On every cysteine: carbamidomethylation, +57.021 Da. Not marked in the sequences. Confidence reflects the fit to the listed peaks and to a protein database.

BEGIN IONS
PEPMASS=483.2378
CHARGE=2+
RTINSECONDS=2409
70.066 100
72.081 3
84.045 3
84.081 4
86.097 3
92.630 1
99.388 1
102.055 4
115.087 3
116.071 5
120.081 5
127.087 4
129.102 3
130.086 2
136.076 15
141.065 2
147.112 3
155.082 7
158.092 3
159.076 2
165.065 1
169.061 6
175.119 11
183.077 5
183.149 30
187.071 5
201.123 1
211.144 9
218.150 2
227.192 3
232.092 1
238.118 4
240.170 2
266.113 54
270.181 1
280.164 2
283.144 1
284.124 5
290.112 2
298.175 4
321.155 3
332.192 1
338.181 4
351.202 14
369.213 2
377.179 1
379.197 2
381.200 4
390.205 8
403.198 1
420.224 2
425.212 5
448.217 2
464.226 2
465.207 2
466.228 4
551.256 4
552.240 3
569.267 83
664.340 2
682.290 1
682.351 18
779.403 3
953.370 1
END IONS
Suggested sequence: EGPLSGSYR
ID confidence: confident, 99%
Mods: none | Formula: C41H64N12O15 | Theoretical neutral mass: 964.4614 Da | Error: -0.4 ppm | Matched intensity: 84% | Source protein: Carbonic anhydrase 2 (Ca2, P27139) | Position in protein: 81-89 | Precursor neutral mass: 964.461 Da
Identified fragments: 70.066 = imm P, 569.267 = y5+, 266.113 = b3-H2O+, 183.149 = internal PL-CO, 682.351 = y6+, 136.076 = imm Y, 175.119 = y1+, 211.144 = internal PL, 390.205 = y7++, 155.082 = internal GP, 169.061 = b2-H2O+, 284.124 = b3+, 187.071 = b2+, 425.212 = y3+, 298.175 = internal PLS, 338.181 = y2+, 381.200 = y7-H2O++, 466.228 = b5-H2O+, 127.087 = internal GP-CO, 102.055 = a1+, 551.256 = y5-H2O+, 321.155 = y2-NH3+, 84.045 = imm E-H2O, 779.403 = y7+, 158.092 = y1-NH3+, 552.240 = y5-NH3+, 86.097 = imm L/I, 664.340 = y6-H2O+, 280.164 = internal PLS-H2O, 159.076 = a2+, 465.207 = y4-NH3+, 464.226 = y4-H2O+, 379.197 = b4-H2O+, 232.092 = internal SGS, 201.123 = internal LS

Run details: The sample derives from Rattus norvegicus. The study asks whether inhaled delta-9-tetrahydrocannabinol (THC) changes the protein cargo of extracellular vesicles circulating in rat cerebrospinal fluid. Male and female rats received acute (single 1 h session) or chronic (14 days) aerosolized THC or vehicle; CSF from 3 rats of the same sex and treatment was pooled per sample and EVs were analysed by label-free proteomics. Experimental condition: strain: Wistar; material: cerebrospinal fluid extracellular vesicles; extract: size-exclusion EV isolation, RIPA lysis, tryptic digest. The digest was prepared with trypsin. Tandem mass spectra were obtained on Q Exactive HF-X.